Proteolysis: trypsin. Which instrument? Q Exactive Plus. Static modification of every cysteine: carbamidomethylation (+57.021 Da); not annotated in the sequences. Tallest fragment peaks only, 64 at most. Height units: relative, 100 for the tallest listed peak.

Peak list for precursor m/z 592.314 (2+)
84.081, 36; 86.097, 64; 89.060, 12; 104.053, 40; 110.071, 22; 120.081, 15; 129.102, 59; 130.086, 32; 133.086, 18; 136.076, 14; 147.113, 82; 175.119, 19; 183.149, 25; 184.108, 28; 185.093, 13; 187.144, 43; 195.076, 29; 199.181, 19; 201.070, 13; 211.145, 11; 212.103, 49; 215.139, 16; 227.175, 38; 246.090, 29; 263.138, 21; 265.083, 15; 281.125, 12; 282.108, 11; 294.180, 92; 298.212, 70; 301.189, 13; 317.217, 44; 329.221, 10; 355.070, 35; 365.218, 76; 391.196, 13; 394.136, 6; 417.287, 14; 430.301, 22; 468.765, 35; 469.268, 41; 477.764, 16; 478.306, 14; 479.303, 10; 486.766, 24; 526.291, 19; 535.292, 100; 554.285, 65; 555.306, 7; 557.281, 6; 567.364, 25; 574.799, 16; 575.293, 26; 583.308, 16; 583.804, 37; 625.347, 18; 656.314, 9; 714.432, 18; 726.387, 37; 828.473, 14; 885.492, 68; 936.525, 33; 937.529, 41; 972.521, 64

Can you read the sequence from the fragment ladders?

Neutral mass 1182.613 Da (precursor m/z 592.314, 2+).

y ladder as read from the C-terminus, with water plus a proton (19.018) as the base:
y1 147.113: +128.095 = K
y3 317.217: +170.104 = a gap consistent with A + V, or G + L/I
y4 430.301: +113.084 = L/I
y5 567.364: +137.063 = H
y6 714.432: +147.068 = F
y7 828.473: +114.041 = N
y8 885.492: +57.019 = G
y9 972.521: +87.029 = S
MH+ exceeds the last y ion by 211.10, corresponding to a gap consistent with N + P

What the steps support is {211.10}SGNFHL{170.104}K; they leave the rest open. Mass does not tell L from I, so L stands for either.

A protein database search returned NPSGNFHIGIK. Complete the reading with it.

211.10 Da is NP, whose residues add up to 211.096.
170.104 Da is GI, whose residues add up to 170.106.
Peptide mass: 1182.615 Da (calculated).

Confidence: 99%
Matched peaks: 147.113 (y1), 317.217 (y3), 430.301 (y4), 567.364 (y5), 714.432 (y6), 828.473 (y7), 885.492 (y8), 972.521 (y9), 486.766 (y9(2+)), 535.292 (y10(2+)), 212.103 (b2), 129.102 (y1-18), 130.086 (y1-17), 477.764 (y9-18(2+)), 526.291 (y10-18(2+)), 195.076 (b2-17), 281.125 (b3-18), 282.108 (b3-17), 184.108 (a2), 583.308 (precursor-18(2+)), 583.804 (precursor-17(2+)), 185.093 (internal PS), 84.081 (imm(K-17)), 86.097 (imm(L/I)), 110.071 (imm(H)), 120.081 (imm(F))